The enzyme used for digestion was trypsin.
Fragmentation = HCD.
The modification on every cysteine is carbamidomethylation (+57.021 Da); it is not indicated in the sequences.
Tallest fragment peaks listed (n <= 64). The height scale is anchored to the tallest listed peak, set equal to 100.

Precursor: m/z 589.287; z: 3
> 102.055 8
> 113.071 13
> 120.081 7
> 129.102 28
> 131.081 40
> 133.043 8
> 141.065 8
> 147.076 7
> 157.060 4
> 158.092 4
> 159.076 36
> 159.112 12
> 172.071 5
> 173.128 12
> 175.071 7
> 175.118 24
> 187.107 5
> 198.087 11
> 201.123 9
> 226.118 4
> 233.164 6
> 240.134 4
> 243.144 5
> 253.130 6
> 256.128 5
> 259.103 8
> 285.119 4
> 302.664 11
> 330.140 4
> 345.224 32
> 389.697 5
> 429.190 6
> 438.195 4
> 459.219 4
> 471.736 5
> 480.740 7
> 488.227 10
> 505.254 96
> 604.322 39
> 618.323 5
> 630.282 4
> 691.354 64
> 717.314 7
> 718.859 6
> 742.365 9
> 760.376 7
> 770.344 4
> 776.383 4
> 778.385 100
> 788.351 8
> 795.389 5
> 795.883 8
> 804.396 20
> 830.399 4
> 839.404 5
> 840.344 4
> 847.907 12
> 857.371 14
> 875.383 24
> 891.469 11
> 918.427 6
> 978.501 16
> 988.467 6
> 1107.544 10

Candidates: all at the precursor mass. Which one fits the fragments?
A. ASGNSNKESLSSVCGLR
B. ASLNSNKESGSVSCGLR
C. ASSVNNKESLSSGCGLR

Option: A; peptide: ASGNSNKESLSSVCGLR. Matching b and y ions: 22 for A, 11 for B and 9 for C.

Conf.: 0.99
Assigned peaks: 102.055 E immonium, 131.081 a2, 133.043 C(cam) immonium, 141.065 b2-H2O, 147.076 int. SS-CO, 157.060 int. SS-H2O, 158.092 y1-NH3, 159.076 b2, 159.112 int. SV-CO, 172.071 int. GN, 173.128 int. SL-CO, 175.071 int. SS, 175.118 y1, 187.107 int. SV, 198.087 b3-H2O, 201.123 int. SL, 243.144 int. NK, 253.130 y4^2, 259.103 int. SGN, 302.664 y5^2, 330.140 b4, 345.224 y3, 389.697 y7^2, 429.190 b9-H2O^2, 438.195 b9^2, 459.219 int. SNKE, 488.227 y4-NH3, 505.254 y4, 604.322 y5, 618.323 y11^2, 691.354 y6, 718.859 y13^2, 760.376 y7-H2O, 770.344 b8-H2O, 778.385 y7, 788.351 b8, 795.389 y15-H2O^2, 795.883 y15-NH3^2, 804.396 y15^2, 847.907 y16^2, 857.371 b9-H2O, 875.383 b9, 891.469 y8, 978.501 y9, 988.467 b10, 1107.544 y10